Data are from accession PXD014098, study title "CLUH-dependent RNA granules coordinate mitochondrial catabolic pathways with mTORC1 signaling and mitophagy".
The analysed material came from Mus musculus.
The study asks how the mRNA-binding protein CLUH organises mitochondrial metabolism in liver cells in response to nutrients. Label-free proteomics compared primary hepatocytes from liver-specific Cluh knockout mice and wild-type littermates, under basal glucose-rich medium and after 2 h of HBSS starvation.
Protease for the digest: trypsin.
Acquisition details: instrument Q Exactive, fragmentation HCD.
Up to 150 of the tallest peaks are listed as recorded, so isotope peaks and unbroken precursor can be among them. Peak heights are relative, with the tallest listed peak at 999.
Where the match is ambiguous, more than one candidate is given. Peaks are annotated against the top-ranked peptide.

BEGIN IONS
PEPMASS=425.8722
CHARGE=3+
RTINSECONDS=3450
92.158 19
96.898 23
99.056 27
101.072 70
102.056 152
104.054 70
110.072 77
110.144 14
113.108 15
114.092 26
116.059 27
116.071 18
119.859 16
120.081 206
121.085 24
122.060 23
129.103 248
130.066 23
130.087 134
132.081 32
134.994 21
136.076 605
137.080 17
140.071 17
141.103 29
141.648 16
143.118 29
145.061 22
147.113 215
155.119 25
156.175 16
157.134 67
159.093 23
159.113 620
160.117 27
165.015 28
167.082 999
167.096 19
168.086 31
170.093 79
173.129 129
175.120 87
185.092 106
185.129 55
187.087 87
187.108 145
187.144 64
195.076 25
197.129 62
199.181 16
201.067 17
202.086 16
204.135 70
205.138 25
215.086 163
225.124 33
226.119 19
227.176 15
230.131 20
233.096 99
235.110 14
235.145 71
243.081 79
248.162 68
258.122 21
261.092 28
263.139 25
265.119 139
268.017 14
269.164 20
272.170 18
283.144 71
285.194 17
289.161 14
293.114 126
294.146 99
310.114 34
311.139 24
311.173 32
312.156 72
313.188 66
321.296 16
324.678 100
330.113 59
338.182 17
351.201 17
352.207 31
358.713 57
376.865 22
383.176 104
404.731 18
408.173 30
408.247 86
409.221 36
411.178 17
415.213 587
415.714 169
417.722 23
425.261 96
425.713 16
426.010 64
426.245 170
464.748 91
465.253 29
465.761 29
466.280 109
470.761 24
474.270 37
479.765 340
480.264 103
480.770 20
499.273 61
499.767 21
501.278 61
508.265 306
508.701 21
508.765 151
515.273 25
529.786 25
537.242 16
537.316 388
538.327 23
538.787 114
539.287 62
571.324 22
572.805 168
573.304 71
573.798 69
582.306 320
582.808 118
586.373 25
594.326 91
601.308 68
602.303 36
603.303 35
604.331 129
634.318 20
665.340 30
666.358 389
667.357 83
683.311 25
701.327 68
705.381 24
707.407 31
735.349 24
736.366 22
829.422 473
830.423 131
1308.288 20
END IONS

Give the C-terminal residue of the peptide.
It is lysine (K).

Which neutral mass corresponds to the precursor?
A neutral mass of 1274.595 Da follows from (m/z − 1.00728) × 3.

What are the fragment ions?
147.113 y1 +K
466.280 y3 +YR
537.316 y4 +A
269.164 y4^2
666.358 y5 +E
829.422 y6 +Y
415.213 y6^2
464.748 y7^2 +V
508.265 y8^2 +S
261.092 b2 +EM
129.103 y1-H2O
130.087 y1-NH3
324.678 y5-H2O^2
243.081 b2-H2O
330.113 b3-H2O
102.056 a1
233.096 a2
104.054 imm. M
136.076 imm. Y
137.080 imm. Y 13C
415.714 y6^2 13C
465.253 y7^2 13C
508.765 y8^2 13C
667.357 y5 13C
830.423 y6 13C

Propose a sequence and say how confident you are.
EMSVYEAYRK (very high)

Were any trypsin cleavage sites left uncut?
The peptide has 1, after R9.

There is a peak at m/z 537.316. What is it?
mz=537.316; ion=y4; description=the last 4 residues (AYRK), charge 1+

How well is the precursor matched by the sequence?
The computed m/z is 425.8728; the error is therefore -1.4 ppm.